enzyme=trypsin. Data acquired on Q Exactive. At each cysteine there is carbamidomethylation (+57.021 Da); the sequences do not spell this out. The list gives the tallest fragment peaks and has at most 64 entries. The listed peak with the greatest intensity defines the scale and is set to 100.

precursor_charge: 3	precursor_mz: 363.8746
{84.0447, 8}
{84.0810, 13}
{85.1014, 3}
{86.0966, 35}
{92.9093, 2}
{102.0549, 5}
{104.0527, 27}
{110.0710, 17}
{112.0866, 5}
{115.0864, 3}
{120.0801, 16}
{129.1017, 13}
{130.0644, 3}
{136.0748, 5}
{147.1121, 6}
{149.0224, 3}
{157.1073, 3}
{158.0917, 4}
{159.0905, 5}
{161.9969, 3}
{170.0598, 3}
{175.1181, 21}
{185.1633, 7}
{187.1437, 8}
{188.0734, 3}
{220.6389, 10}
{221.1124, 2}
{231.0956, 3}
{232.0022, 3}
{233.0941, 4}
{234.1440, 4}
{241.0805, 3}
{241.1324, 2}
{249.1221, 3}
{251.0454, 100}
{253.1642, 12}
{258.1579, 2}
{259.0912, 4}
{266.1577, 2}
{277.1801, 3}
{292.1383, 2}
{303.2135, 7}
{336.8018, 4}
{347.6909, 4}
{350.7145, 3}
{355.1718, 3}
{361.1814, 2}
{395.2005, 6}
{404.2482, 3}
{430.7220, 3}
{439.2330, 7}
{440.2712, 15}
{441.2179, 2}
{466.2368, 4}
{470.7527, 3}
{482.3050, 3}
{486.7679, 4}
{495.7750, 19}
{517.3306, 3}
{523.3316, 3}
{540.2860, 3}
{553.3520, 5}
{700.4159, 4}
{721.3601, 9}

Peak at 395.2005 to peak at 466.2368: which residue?
Gap of 71.0363 observed, consistent with residue mass 71.0371 for alanine (A).

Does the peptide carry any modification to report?
Nope.

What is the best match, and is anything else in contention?
  VIRPGTAGYR [very high, 99%]

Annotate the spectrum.
86.0966 L/I immonium, 112.0866 R-NH3 immonium, 136.0748 Y immonium, 157.1073 y1-H2O, 158.0917 y1-NH3, 175.1181 y1, 185.1633 a2, 253.1642 b5-H2O(2+), 361.1814 y7(2+), 395.2005 y3, 430.7220 y8-NH3(2+), 439.2330 y8(2+), 466.2368 y4, 486.7679 y9-H2O(2+), 495.7750 y9(2+), 523.3316 b5, 721.3601 y7

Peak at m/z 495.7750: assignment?
The signal at m/z 495.7750 is annotated y9(2+): the last 9 residues (IRPGTAGYR), charge 2+.

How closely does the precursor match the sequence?
The mass error is -6.5 ppm, as the calculated m/z is 363.8770.